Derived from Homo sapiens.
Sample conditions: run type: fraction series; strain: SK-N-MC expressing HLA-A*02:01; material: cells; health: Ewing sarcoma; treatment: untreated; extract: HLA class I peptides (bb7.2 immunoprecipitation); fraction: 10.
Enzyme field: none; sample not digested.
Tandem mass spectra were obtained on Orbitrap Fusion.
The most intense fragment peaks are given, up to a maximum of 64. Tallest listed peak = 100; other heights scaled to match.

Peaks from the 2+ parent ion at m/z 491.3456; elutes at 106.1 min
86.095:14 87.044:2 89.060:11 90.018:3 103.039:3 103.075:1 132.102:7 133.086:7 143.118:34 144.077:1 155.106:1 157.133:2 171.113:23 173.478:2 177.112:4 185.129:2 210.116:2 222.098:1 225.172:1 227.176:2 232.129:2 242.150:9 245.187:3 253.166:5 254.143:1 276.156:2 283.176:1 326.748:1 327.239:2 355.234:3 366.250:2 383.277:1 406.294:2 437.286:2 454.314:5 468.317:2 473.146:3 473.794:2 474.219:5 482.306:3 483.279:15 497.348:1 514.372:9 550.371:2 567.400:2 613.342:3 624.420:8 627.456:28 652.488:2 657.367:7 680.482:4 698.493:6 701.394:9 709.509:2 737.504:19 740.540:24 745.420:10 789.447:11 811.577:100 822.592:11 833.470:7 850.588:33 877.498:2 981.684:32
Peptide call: AVALLRLLL
Probability: 99%
Modified residues: none; Molecular formula: C47H88N12O10; Precursor mass error: +2.0 ppm; Intensity explained: 72%; Cleavages seen: 7 of 8; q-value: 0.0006; From protein: Malectin (MLEC, Q14165); Protein's organism: Homo sapiens; Observed mass: 980.677 Da; Stretches of unproven order: A1-V2
Peak annotations: {"811.577": "y7", "143.118": "a2", "850.588": "b8", "981.684": "prec", "627.456": "y5", "740.540": "y6", "171.113": "b2", "737.504": "b7", "86.095": "Imm-L/I", "822.592": "a8", "514.372": "y4", "242.150": "b3", "624.420": "b6", "132.102": "y1", "454.314": "ALLR internal", "355.234": "b4", "245.187": "y2", "185.129": "AL internal", "406.294": "y7 2+", "327.239": "a4", "157.133": "AL-CO internal", "227.176": "y2-H2O", "709.509": "a7", "468.317": "b5", "383.277": "LLR internal", "497.348": "y4-NH3"}